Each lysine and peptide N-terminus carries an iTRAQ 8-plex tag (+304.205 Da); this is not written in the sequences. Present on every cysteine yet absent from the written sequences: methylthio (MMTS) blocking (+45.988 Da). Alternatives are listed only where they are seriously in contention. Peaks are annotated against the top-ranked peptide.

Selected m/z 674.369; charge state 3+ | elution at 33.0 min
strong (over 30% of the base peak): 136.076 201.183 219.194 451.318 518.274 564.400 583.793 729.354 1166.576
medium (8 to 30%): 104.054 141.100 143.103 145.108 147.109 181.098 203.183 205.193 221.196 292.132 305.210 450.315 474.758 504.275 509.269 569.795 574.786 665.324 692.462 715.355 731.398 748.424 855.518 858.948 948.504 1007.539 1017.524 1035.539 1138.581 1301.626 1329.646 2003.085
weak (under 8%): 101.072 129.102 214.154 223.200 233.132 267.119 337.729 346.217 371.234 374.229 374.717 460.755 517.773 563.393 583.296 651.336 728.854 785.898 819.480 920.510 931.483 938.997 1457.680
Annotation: immonium Q 101.072 | immonium M 104.054 | immonium Y 136.076 | int(YQ) 292.132 | b4 2+ 374.717 | y1 451.318 | b6 2+ 474.758 | b7-H2O 2+ 509.269 | b7 2+ 518.274 | y2 564.400 | b8-H2O 2+ 574.786 | b8 2+ 583.793 | b9 2+ 665.324 | y3 692.462 | b10 2+ 729.354 | b4-NH3 731.398 | b4 748.424 | b11 2+ 785.898 | y4 855.518 | a6 920.510 | b6-NH3 931.483 | b6 948.504 | a7 1007.539 | b7-H2O 1017.524 | b7 1035.539 | a8 1138.581 | b8 1166.576 | b9 1329.646 | b10 1457.680
Interpretation: SRAEAESMYQIK [very high, 99%]
Bonds covered: 7 of 11
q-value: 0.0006
From protein: Keratin, type II cytoskeletal 8 (KRT8, P05787)

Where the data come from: The sample was sourced from Homo sapiens. The sample: strain: Calu-3; material: cells. Proteins were subjected to digestion with trypsin. The instrument in this experiment was TripleTOF 5600.